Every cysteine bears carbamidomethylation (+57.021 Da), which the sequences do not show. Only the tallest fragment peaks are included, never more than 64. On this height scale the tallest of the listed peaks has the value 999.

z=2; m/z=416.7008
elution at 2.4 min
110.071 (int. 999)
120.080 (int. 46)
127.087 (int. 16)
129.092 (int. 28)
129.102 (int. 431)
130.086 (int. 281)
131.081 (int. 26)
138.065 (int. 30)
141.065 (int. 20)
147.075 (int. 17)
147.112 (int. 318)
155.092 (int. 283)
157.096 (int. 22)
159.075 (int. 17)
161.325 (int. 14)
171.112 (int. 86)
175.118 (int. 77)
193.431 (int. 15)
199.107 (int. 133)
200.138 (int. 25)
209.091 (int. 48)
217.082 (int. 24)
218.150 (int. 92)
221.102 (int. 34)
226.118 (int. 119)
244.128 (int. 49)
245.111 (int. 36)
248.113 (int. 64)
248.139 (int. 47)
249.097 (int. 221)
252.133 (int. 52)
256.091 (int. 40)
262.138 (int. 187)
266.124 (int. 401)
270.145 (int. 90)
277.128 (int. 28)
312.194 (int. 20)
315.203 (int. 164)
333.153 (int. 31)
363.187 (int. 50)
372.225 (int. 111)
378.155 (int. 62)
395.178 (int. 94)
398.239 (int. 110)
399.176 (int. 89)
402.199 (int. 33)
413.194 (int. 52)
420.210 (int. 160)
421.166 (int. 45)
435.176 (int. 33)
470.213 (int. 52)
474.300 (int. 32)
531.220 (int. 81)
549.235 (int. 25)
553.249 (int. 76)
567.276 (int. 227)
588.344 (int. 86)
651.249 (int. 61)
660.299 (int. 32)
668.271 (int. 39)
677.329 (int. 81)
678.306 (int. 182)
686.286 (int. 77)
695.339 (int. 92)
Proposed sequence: HQFGTDK
Probability correct: 0.99
Also possible: none
PTMs: none
Precursor error: -0.6 ppm
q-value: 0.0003
Order not fixed by the main ion series: none
Identified fragments: y(1) = 147.112, y(2) = 262.138, y(3) = 363.187, y(4) = 420.210, y(5) = 567.276, y(6) = 695.339, b(2) = 266.124, b(3) = 413.194, b(4) = 470.213, b(6) = 686.286, y(1)-H2O = 129.102, y(1)-NH3 = 130.086, y(2)-H2O = 244.128, y(2)-NH3 = 245.111, y(4)-H2O = 402.199, y(6)-H2O = 677.329, y(6)-NH3 = 678.306, b(2)-H2O = 248.113, b(2)-NH3 = 249.097, b(3)-H2O = 395.178, b(5)-H2O = 553.249, b(5)-H2O++ = 277.128, b(6)-H2O = 668.271, internal-GT-CO = 131.081, internal-GT-H2O = 141.065, internal-GT = 159.075, internal-TD = 217.082, internal-QFG = 333.153, imm H = 110.071, imm F = 120.080

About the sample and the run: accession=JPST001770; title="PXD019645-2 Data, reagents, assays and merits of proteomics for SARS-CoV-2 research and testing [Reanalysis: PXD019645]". Digestion protease: trypsin. MS instrument: Orbitrap Fusion Lumos.